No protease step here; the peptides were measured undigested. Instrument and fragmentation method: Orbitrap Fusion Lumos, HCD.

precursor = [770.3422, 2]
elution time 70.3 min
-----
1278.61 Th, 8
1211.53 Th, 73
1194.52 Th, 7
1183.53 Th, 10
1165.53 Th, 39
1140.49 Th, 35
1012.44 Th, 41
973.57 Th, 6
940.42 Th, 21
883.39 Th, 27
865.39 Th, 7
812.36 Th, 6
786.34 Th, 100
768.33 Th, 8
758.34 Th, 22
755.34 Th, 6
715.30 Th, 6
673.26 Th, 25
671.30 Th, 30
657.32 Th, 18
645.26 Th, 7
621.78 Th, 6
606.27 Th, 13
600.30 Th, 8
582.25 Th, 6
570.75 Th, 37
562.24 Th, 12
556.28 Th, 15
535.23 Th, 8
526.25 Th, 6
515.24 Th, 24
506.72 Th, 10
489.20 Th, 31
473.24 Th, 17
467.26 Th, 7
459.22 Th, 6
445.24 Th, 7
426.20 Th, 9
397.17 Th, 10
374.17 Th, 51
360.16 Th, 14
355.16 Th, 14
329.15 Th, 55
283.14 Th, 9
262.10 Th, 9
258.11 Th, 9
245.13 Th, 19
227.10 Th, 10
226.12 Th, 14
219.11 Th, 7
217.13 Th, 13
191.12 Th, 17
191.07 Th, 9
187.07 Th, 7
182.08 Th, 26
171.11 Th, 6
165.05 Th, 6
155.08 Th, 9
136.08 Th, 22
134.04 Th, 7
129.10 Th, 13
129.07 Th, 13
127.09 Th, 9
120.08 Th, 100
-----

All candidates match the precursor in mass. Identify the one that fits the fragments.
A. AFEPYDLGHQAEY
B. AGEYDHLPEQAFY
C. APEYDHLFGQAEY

Candidate B, AGEYDHLPEQAFY.

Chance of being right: 0.99
Fragment matches: 182.08: y1, 329.15: y2, 129.07: b2, 258.11: b3, 673.26: b6, 786.34: b7, 883.39: b8, 1012.44: b9, 506.72: b9++, 1140.49: b10, 570.75: b10++, 1211.53: b11, 606.27: b11++, 768.33: b7-H2O, 865.39: b8-H2O, 562.24: b10-NH3++, 645.26: a6, 758.34: a7, 1183.53: a11, 187.07: internal GE, 191.12: internal AF-CO, 219.11: internal AF, 227.10: internal PE, 355.16: internal PEQ, 426.20: internal PEQA, 120.08: immonium F, 136.08: immonium Y